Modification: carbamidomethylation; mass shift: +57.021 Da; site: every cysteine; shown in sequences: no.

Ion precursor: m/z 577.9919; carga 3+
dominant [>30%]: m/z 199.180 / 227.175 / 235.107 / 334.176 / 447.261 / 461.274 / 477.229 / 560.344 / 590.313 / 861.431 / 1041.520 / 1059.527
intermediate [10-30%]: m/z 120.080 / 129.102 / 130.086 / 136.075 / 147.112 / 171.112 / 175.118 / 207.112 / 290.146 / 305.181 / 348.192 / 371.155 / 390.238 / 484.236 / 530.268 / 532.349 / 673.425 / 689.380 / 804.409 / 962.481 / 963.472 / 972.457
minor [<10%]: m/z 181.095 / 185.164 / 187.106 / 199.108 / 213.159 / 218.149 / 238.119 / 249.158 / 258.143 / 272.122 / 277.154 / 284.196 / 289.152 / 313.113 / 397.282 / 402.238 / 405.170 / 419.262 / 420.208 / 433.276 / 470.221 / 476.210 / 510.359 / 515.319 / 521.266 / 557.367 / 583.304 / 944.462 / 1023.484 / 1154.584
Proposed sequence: LIYAVLPTGDVIGDSAK (0.99)
Mods: none | Calculated mass: 1730.9455 Da | Intensity explained: 84% | Backbone bonds with an ion: 15 of 16 | From protein: Alpha-2-macroglobulin (A2M, P01023) | Organism: Homo sapiens | Measured neutral mass: 1730.954 Da | Cleavage: one end was not made by the enzyme
Identified fragments: 147.112 y1 +K; 218.149 y2 +A; 305.181 y3 +S; 420.208 y4 +D; 477.229 y5 +G; 590.313 y6 +I; 689.380 y7 +V; 804.409 y8 +D; 861.431 y9 +G; 962.481 y10 +T; 1059.527 y11 +P; 530.268 y11++; 227.175 b2 +LI; 390.238 b3 +Y; 461.274 b4 +A; 560.344 b5 +V; 673.425 b6 +L; 129.102 y1-H2O; 130.086 y1-NH3; 944.462 y10-H2O; 1041.520 y11-H2O; 521.266 y11-H2O++; 199.180 a2; 532.349 a5; 171.112 int. AV; 181.095 int. PT-H2O; 185.164 int. VL-CO; 199.108 int. PT; 207.112 int. YA-CO; 213.159 int. VL; 235.107 int. YA; 249.158 int. IY-CO; 272.122 int. GDV; 277.154 int. IY; 284.196 int. AVL; 334.176 int. YAV; 348.192 int. IYA; 371.155 int. PTGD; 447.261 int. IYAV; 470.221 int. PTGDV; 583.304 int. PTGDVI; 136.075 imm. Y

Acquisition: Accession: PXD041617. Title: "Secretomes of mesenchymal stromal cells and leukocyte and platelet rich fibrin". The sample is from Homo sapiens. Experimental condition: material: L-PRF conditioned medium; extract: conditioned medium, 3 kDa ultrafiltration. The peptides result from digestion with trypsin. Recorded with HCD fragmentation (instrument: LTQ Orbitrap Elite).